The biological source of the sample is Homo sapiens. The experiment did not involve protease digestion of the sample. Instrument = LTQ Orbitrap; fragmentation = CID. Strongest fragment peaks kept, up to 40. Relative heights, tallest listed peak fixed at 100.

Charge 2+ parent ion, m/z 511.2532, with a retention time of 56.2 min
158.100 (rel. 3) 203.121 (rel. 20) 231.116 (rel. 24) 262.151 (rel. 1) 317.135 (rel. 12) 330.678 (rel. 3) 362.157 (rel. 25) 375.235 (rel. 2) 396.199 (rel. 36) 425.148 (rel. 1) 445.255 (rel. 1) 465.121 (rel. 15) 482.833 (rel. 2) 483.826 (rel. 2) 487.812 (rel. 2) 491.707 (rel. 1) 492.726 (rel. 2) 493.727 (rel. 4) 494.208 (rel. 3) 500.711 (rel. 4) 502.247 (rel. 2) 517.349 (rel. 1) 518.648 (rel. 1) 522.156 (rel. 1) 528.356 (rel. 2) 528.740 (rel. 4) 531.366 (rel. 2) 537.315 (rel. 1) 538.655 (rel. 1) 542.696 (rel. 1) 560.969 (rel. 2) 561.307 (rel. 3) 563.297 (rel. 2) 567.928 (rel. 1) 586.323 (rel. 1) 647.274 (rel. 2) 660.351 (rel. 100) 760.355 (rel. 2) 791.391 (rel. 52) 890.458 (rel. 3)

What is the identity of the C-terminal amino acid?
Arginine (R)

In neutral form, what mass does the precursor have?
Taking the proton mass 1.00728 off the m/z and then multiplying by 2 gives 1020.492 Da.

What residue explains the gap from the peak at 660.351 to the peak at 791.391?
They sit 131.040 apart, and that matches methionine (M) (residue mass 131.040).

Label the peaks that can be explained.
mz,ion
203.121,a_2
231.116,b_2
262.151,y_2
330.678,y_6^2
362.157,b_3
375.235,y_3
396.199,y_7^2
502.247,prec-H2O^2
563.297,y_5
647.274,b_6
660.351,y_6
760.355,b_7
791.391,y_7
890.458,y_8

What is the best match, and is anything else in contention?
MVMPGMISR - near certain

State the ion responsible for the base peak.
Ion y_6 is the peak at m/z 660.351: the last 6 residues (PGMISR), charge 1+.

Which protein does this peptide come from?
Sodium/glucose cotransporter 2 (SLC5A2, P31639), residues 328 to 336; the same sequence is also encoded elsewhere (other genes: 2).